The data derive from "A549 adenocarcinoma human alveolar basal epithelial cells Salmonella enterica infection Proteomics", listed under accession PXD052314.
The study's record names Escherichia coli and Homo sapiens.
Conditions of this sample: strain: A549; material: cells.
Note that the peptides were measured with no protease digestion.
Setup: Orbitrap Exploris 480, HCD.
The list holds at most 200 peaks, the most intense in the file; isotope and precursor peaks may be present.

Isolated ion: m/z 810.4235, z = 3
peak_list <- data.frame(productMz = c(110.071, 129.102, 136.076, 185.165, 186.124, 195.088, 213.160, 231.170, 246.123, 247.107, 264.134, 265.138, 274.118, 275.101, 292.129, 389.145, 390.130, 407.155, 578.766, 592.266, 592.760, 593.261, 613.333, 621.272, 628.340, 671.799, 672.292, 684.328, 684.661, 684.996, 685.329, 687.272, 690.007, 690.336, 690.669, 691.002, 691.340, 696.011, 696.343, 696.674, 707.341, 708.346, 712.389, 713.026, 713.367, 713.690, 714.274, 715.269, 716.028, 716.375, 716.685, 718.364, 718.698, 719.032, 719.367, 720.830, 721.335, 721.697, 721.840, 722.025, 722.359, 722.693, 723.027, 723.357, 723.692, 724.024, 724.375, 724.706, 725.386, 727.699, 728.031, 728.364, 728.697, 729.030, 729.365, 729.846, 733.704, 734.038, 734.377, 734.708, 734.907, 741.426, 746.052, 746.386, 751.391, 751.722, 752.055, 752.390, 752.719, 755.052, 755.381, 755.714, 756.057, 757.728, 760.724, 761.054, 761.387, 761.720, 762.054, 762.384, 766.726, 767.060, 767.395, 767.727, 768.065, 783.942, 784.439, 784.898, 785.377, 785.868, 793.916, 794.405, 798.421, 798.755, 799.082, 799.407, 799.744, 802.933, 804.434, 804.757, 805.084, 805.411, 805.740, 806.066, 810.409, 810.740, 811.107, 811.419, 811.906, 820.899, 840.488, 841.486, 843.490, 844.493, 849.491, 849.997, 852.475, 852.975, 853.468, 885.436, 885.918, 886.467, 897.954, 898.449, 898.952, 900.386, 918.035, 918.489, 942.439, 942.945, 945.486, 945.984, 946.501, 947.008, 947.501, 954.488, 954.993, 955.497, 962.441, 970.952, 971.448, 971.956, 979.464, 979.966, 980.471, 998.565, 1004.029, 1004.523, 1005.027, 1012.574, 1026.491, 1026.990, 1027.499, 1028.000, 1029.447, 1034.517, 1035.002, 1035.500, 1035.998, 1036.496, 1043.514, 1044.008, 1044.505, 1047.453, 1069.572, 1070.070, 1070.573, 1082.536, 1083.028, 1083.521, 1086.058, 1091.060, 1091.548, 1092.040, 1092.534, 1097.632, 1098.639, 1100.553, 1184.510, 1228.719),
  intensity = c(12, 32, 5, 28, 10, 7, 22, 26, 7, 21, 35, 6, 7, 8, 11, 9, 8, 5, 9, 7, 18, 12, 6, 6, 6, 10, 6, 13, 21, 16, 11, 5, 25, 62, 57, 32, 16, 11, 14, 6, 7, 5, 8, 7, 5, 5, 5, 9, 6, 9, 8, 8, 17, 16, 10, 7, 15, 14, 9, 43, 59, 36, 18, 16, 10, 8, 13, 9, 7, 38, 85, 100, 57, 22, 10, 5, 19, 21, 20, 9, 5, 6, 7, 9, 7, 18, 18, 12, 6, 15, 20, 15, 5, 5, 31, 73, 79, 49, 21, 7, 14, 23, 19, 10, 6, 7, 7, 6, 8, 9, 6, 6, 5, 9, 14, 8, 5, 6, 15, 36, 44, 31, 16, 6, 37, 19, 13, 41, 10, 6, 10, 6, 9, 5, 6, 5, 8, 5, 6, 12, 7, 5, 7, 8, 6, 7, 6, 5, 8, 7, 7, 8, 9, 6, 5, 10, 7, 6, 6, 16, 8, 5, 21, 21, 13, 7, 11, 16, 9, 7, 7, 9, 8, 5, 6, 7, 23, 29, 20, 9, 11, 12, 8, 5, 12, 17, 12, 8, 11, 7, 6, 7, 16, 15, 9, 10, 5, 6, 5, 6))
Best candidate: QYDSTHGKFHGTVKAENGKLVI
How sure: 0.90
Alternatives: none
Mods: none
Elemental formula: C108H169N31O33
Calculated mass: 2428.2499 Da
Backbone bonds with an ion: 9 of 21
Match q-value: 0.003
Protein: Glyceraldehyde-3-phosphate dehydrogenase (GAPDH, P04406)
Residues: 48-69
Taxon: Homo sapiens
Precursor neutral mass: 2428.249 Da
Identified fragments:
231.170 y(2) +VI
843.490 y(8)
1228.719 y(12)
849.491 y(16)²⁺
1069.572 y(20)²⁺
292.129 b(2) +QY
407.155 b(3) +D
729.846 b(13)²⁺
979.464 b(18)²⁺
1043.514 b(19)²⁺ +K
213.160 y(2)-H2O
840.488 y(16)-H2O²⁺
274.118 b(2)-H2O
275.101 b(2)-NH3
389.145 b(3)-H2O
390.130 b(3)-NH3
714.274 b(6)-H2O
715.269 b(6)-NH3
900.386 b(8)-NH3
1047.453 b(9)-NH3
1184.510 b(10)-NH3
592.266 b(10)-H2O²⁺
592.760 b(10)-NH3²⁺
621.272 b(11)-NH3²⁺
671.799 b(12)-NH3²⁺
720.830 b(13)-H2O²⁺
721.335 b(13)-NH3²⁺
785.377 b(14)-NH3²⁺
820.899 b(15)-NH3²⁺
942.439 b(17)-NH3²⁺
970.952 b(18)-NH3²⁺
1034.517 b(19)-H2O²⁺
1035.002 b(19)-NH3²⁺
1091.060 b(20)-H2O²⁺
1091.548 b(20)-NH3²⁺
264.134 a(2)
804.757 precursor-NH3³⁺
110.071 imm H
136.076 imm Y
265.138 a(2)+i
593.261 b(10)-NH3²⁺+i
721.840 b(13)-NH3²⁺+i
805.084 precursor-NH3³⁺+i
805.411 precursor-NH3³⁺+2i
805.740 precursor-NH3³⁺+3i
844.493 y(8)+i
849.997 y(16)²⁺+i
942.945 b(17)-NH3²⁺+i
971.448 b(18)-NH3²⁺+i
971.956 b(18)-NH3²⁺+2i
979.966 b(18)²⁺+i
980.471 b(18)²⁺+2i
1035.500 b(19)-NH3²⁺+i
1035.998 b(19)-NH3²⁺+2i
1036.496 b(19)-NH3²⁺+3i
1044.008 b(19)²⁺+i
1044.505 b(19)²⁺+2i
1070.070 y(20)²⁺+i
1070.573 y(20)²⁺+2i
1092.040 b(20)-NH3²⁺+i
1092.534 b(20)-NH3²⁺+2i